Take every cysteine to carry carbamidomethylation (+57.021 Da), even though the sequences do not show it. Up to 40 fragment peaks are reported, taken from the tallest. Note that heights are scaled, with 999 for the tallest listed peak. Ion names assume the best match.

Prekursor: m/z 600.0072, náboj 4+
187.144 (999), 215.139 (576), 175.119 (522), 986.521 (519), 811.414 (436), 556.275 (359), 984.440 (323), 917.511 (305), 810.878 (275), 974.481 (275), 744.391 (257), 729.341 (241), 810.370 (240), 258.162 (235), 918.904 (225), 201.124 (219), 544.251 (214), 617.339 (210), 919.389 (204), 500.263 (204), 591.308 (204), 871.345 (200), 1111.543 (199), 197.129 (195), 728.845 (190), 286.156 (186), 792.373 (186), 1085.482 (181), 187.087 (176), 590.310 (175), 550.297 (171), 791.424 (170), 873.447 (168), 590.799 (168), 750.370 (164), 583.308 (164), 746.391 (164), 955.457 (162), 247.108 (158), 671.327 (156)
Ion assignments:
- y1, 175.12
- y7, 811.41
- y9²⁺, 556.28
- y13²⁺+i, 810.88
- y8, 974.48
- y12²⁺+i, 729.34
- y13²⁺, 810.37
- a2, 258.16
- y15²⁺, 918.90
- y5, 617.34
- y9, 1111.54
- y12²⁺, 728.85
- b2, 286.16
- y11²⁺, 671.33
Assignment: VWCDGCYDMVHYGHSNQLR (99%)
Calculated mass: 2395.9885 Da; Precursor mass error: +4.7 ppm; Intensity explained: 36%; Bonds covered: 10 of 18; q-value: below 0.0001; Stretches of unproven order: V1-W2, C3-D4, G5-C6, M9-V10, G13-H14, S15-L18

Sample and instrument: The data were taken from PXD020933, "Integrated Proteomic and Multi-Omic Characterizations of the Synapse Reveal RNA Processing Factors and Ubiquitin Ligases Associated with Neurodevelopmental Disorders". Organisms in this study: Homo sapiens and Mus musculus. Experimental condition: strain: hiPSC-derived induced neurons; material: induced neurons; time: 3 weeks; extract: postsynaptic density fraction. Digestion of the proteins employed trypsin. Fragment spectra were generated by HCD and measured on Q Exactive.